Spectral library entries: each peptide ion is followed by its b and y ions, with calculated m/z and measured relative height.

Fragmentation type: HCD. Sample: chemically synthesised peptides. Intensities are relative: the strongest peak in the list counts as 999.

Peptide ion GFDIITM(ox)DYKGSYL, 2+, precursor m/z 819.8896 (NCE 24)
-----
132.10[40] <y1>
205.10[80] <b2>
295.17[420] <y2>
320.12[679] <b3>
382.20[30] <y3>
433.21[729] <b4>
439.22[60] <y4>
546.29[390] <b5>
547.25[20] <y9++>
567.31[170] <y5>
603.79[80] <y10++>
629.29[50] <b11++>
647.34[100] <b6>
660.33[100] <y11++>
672.81[120] <b12++>
717.84[40] <y12++>
754.34[180] <b13++>
794.38[80] <b7>
845.40[170] <y7>
909.40[30] <b8>
992.44[250] <y8>
1072.47[70] <b9>
1093.49[999] <y9>
1200.56[60] <b10>
1206.57[579] <y10>
1257.58[30] <b11>
1319.66[40] <y11>
1344.61[340] <b12>
1434.68[40] <y12>
1507.68[40] <b13>
-----

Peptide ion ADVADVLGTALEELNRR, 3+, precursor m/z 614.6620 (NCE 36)
-----
175.12[150] <y1>
187.07[230] <b2>
286.14[509] <b3>
331.22[20] <y2>
344.20[50] <y5++>
465.26[30] <y7++>
472.20[50] <b5>
500.78[60] <y8++>
551.30[70] <y9++>
558.35[60] <y4>
579.81[480] <y10++>
636.36[619] <y11++>
685.89[779] <y12++>
687.39[50] <y5>
743.40[769] <y13++>
778.92[999] <y14++>
816.43[30] <y6>
828.46[220] <y15++>
885.97[70] <y16++>
929.52[20] <y7>
1000.55[20] <y8>
1101.60[10] <y9>
1158.62[50] <y10>
1271.71[10] <y11>
-----

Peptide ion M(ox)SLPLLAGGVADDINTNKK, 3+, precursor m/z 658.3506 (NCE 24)
-----
235.07[190] <b2>
348.16[250] <b3>
509.76[10] <y9++>
604.34[10] <y5>
616.32[40] <y12++>
651.84[70] <y13++>
708.38[70] <y14++>
764.92[30] <y15++>
813.45[999] <y16++>
832.45[10] <y7>
856.46[20] <b9>
869.99[90] <y17++>
913.50[40] <y18++>
947.48[20] <y8>
1018.52[40] <y9>
1231.63[20] <y12>
1302.66[20] <y13>
-----

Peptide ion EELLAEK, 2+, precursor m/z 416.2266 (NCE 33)
-----
147.11[539] <y1>
259.09[110] <b2>
276.16[350] <y2>
287.18[20] <y5++>
347.19[999] <y3>
460.28[649] <y4>
573.36[370] <y5>
702.40[40] <y6>
-----

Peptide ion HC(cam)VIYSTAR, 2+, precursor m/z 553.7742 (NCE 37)
-----
175.12[230] <y1>
246.16[50] <y2>
298.10[639] <b2>
347.20[30] <y3>
397.17[140] <b3>
434.24[120] <y4>
510.25[70] <b4>
597.30[330] <y5>
673.31[20] <b5>
710.38[480] <y6>
809.45[769] <y7>
969.48[999] <y8>
-----

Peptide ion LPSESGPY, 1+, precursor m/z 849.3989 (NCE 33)
-----
211.14[280] <b2>
298.18[260] <b3>
423.19[579] <y4>
427.22[360] <b4>
552.23[120] <y5>
639.26[130] <y6>
668.33[140] <b7>
736.31[999] <y7>
-----

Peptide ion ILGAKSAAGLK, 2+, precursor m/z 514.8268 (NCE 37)
-----
147.11[290] <y1>
227.18[200] <b2>
260.20[50] <y2>
284.20[150] <b3>
317.22[100] <y3>
337.71[90] <y7++>
355.23[20] <b4>
373.23[70] <y8++>
388.26[160] <y4>
401.74[460] <y9++>
458.28[719] <y10++>
459.29[130] <y5>
546.32[480] <y6>
641.40[10] <b7>
674.42[240] <y7>
712.44[10] <b8>
745.46[110] <y8>
769.46[110] <b9>
802.48[999] <y9>
882.54[10] <b10>
915.56[170] <y10>
-----

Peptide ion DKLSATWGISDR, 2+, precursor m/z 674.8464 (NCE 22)
-----
175.12[220] <y1>
244.13[460] <b2>
290.15[30] <y2>
357.21[450] <b3>
377.18[200] <y3>
444.25[160] <b4>
490.26[70] <y4>
515.28[210] <b5>
547.28[440] <y5>
553.29[30] <y10++>
616.33[170] <b6>
617.33[539] <y11++>
733.36[390] <y6>
802.41[170] <b7>
834.41[430] <y7>
859.43[50] <b8>
905.45[370] <y8>
972.51[150] <b9>
992.48[999] <y9>
1059.55[30] <b10>
1105.56[639] <y10>
1174.57[170] <b11>
-----

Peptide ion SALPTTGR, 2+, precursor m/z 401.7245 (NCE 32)
-----
159.08[210] <b2>
175.12[200] <y1>
232.14[20] <y2>
266.15[240] <y5++>
272.16[30] <b3>
333.19[90] <y3>
434.24[230] <y4>
531.29[999] <y5>
644.37[70] <y6>
-----

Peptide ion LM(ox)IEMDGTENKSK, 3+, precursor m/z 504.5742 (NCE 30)
-----
147.11[170] <y1>
234.14[200] <y2>
238.65[20] <y4++>
261.13[819] <b2>
303.17[30] <y5++>
353.69[100] <y6++>
362.24[130] <y3>
374.21[140] <b3>
382.20[360] <y7++>
439.71[120] <y8++>
476.28[380] <y4>
503.25[230] <b4>
505.23[410] <y9++>
569.76[450] <y10++>
605.33[400] <y5>
626.30[999] <y11++>
634.29[90] <b5>
699.82[539] <y12++>
706.37[160] <y6>
763.39[509] <y7>
806.34[20] <b7>
878.42[509] <y8>
1009.46[619] <y9>
1138.50[300] <y10>
-----

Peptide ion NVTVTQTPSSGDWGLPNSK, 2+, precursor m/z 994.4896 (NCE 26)
-----
147.11[10] <y1>
214.12[150] <b2>
234.14[20] <y2>
315.17[100] <b3>
414.23[70] <b4>
445.24[579] <y4>
515.28[90] <b5>
558.32[30] <y5>
615.35[110] <y6>
622.80[10] <y12++>
643.34[60] <b6>
673.32[10] <y13++>
744.39[200] <b7>
787.88[30] <y15++>
801.43[100] <y7>
837.41[20] <y16++>
887.93[70] <y17++>
928.47[10] <b9>
973.47[60] <y9>
1060.51[40] <y10>
1147.54[40] <y11>
1187.55[20] <b12>
1244.59[999] <y12>
1345.64[350] <y13>
1473.70[90] <y14>
1543.74[60] <b15>
1574.74[280] <y15>
1673.81[40] <y16>
1774.86[30] <y17>
-----